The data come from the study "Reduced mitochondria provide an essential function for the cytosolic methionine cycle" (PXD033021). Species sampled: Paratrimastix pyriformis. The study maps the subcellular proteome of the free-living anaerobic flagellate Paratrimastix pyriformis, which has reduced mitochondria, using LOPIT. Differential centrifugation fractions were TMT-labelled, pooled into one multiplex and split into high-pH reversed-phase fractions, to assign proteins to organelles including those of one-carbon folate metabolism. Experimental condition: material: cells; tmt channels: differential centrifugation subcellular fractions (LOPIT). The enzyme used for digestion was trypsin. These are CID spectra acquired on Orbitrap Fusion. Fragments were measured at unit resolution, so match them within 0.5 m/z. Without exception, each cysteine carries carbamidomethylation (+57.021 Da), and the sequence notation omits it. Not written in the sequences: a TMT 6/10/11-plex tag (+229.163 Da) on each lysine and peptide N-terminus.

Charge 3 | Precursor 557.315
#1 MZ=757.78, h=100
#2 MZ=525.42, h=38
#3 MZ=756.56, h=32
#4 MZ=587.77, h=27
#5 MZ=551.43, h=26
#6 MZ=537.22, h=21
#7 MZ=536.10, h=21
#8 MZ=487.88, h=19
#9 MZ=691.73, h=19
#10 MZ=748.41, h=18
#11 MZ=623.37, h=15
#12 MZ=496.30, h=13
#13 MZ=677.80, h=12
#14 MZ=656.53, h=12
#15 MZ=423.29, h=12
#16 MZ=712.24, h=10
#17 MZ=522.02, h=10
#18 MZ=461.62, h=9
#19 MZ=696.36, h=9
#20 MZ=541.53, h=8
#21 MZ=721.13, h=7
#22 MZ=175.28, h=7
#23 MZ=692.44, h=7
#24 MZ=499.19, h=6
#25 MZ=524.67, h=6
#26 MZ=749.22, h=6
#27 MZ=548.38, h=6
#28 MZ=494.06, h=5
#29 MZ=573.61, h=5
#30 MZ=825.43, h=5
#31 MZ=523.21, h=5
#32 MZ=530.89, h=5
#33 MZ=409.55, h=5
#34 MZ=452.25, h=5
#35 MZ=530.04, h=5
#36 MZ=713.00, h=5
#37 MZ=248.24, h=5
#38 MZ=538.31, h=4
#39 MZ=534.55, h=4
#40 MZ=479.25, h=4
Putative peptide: EKEEAEAHLR [0.99]
Mods: only the fixed ones
Theoretical neutral mass: 1668.9201 Da
Matched intensity: 36%
Bonds covered: 7 of 9
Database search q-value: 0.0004
Species: Paratrimastix pyriformis
Measured neutral mass: 1668.923 Da
Identified fragments: y1 175.28 | b3^2 423.29 | b8^3 461.62 | y4-NH3 479.25 | b4^2 487.88 | y4 496.30 | prec-H2O^3 551.43 | b6^2 587.77 | b7^2 623.37 | y9^2 656.53 | b8^2 691.73 | y6 696.36 | b9^2 748.41 | y7 825.43